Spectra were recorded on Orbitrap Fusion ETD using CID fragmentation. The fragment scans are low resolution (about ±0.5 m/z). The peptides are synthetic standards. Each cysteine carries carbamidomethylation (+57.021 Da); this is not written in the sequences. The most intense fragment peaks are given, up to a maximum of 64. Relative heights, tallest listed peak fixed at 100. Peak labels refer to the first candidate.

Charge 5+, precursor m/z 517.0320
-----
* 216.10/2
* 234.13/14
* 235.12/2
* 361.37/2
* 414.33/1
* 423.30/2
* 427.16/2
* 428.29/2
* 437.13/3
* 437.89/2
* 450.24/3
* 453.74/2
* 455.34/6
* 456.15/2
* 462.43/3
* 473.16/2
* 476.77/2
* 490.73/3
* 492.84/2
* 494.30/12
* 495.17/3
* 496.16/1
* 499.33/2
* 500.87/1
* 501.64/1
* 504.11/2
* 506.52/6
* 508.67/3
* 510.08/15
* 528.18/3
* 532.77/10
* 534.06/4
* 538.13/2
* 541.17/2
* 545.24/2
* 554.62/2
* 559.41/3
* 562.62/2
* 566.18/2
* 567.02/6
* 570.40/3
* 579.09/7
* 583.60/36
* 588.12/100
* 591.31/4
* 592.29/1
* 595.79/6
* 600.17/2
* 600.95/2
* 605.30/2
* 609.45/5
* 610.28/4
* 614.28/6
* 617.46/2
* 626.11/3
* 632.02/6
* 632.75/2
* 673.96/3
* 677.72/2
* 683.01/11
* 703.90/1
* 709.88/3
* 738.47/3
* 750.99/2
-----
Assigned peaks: [(234.13, "y2"), (450.24, "y4"), (683.01, "y12++"), (609.45, "b11++")]
Hits:
* DSDHPPSHDTQPGEHQKTHTDSK: 99%
Modifications: none | Elemental formula: C105H157N35O42 | Precursor error: +0.4 ppm | Backbone bonds with an ion: 3 of 22 | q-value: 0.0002 | Measured neutral mass: 2580.124 Da | Peptide ends: one end was not made by the enzyme | Order taken from the database: D1-Q11, P12-H19, T20-D21, S22-K23